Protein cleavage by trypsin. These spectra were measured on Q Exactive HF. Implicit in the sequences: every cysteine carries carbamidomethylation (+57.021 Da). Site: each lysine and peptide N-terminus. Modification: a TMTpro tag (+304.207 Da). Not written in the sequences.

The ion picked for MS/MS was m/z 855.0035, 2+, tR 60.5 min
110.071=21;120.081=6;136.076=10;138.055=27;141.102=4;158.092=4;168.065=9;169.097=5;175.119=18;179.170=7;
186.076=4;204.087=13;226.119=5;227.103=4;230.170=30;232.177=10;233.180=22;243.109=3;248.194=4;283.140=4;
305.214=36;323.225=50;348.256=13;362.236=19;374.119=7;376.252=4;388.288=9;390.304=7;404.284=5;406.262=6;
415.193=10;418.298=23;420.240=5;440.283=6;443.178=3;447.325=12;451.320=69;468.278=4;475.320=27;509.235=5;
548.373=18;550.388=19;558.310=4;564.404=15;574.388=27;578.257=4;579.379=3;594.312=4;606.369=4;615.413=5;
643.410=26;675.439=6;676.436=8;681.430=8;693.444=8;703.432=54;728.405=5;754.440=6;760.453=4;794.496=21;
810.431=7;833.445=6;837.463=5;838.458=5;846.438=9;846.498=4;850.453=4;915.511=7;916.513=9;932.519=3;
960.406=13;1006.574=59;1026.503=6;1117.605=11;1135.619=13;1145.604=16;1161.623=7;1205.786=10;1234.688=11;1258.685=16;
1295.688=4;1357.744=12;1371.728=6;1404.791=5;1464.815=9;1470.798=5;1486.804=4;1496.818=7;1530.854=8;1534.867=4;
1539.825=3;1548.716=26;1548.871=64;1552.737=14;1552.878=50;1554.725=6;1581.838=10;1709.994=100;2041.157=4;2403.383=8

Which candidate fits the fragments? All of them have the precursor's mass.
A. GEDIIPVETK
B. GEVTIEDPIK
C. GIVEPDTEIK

C, that is, GIVEPDTEIK.

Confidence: very strong, 99%
Marked peaks:
  451.320 y1+
  1006.574 y6+
  703.432 b4+
  305.214 cleaved tag
  475.320 b2+
  574.388 b3+
  794.496 y4+
  362.236 b1+
  1258.685 b9+
  1145.604 b8+
  564.404 y2+
  1135.619 y7+
  447.325 a2+
  1234.688 y8+
  1117.605 y7-H2O+
  693.444 y3+
  915.511 b6+
  675.439 y3-H2O+
  443.178 int EPDT